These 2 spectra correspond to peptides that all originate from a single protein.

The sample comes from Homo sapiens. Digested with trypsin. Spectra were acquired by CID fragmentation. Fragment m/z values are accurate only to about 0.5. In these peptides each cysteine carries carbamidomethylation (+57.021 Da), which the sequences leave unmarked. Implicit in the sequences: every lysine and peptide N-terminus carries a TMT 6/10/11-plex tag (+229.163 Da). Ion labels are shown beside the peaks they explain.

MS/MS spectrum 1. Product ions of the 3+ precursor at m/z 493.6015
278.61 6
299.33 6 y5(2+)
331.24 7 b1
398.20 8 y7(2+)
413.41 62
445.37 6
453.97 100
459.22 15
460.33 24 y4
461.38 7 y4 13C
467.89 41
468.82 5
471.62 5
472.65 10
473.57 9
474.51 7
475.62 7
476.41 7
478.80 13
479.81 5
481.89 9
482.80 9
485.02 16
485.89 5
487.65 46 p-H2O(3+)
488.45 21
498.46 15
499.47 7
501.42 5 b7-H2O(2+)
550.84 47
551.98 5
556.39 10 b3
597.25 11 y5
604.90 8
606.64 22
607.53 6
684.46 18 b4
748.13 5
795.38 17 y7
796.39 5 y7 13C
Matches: {"TPQQPTHPSTR": "probable"}

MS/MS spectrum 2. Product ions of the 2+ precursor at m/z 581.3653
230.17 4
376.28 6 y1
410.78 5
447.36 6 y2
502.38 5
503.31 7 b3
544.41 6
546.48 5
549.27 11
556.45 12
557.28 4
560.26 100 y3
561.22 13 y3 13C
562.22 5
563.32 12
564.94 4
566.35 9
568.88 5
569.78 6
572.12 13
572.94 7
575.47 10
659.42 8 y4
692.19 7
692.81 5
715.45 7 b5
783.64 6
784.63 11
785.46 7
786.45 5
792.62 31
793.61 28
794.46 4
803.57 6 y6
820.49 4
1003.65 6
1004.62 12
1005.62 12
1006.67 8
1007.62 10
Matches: {"EGSVLAK": "secure"}

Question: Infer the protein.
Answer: Homologous recombination OB-fold protein (HROB, Q8N3J3).

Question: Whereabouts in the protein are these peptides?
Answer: EGSVLAK (192-198), TPQQPTHPSTR (382-392).

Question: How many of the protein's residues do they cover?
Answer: Residues covered: 18; residues in the protein: 647; coverage: 3%.